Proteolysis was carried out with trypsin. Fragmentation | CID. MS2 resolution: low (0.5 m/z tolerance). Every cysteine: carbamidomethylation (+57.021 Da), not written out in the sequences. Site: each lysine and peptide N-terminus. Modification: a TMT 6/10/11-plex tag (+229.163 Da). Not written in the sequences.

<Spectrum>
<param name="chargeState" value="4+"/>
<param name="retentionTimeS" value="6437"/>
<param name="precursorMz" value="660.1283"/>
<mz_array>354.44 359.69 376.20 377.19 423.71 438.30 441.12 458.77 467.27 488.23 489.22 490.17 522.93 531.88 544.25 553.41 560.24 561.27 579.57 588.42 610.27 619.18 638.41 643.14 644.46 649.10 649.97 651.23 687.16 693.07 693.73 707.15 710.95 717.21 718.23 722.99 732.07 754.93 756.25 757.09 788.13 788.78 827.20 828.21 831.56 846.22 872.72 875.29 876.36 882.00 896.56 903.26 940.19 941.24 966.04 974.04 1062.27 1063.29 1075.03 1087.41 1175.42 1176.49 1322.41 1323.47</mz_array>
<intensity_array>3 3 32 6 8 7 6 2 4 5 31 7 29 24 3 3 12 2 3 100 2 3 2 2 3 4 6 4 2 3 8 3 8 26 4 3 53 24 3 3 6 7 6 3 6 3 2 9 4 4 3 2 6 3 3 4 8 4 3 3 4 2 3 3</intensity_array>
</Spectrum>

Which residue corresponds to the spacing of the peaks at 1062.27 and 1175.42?
Observed difference: 113.15. Matching residue: leucine or isoleucine (L/I). Residue mass: 113.08.

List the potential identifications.
1. ELFVQSEIFPLETPAFAIK (prob. 0.99)

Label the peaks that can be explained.
mz,ion
376.20,y1
377.19,y1 M+1
423.71,b5++
489.22,y2
490.17,y2 M+1
531.88,b7++
560.24,y3
561.27,y3 M+1
588.42,b8++
619.18,b3
732.07,y11++
846.22,b5
875.29,y6
876.36,y6 M+1
882.00,b13++
896.56,y14++
966.04,b15++
1062.27,b7
1063.29,b7 M+1
1175.42,b8
1176.49,b8 M+1

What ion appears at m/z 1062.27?
At m/z 1062.27 the ion is b7, which denotes the first 7 residues (ELFVQSE), charge 1+.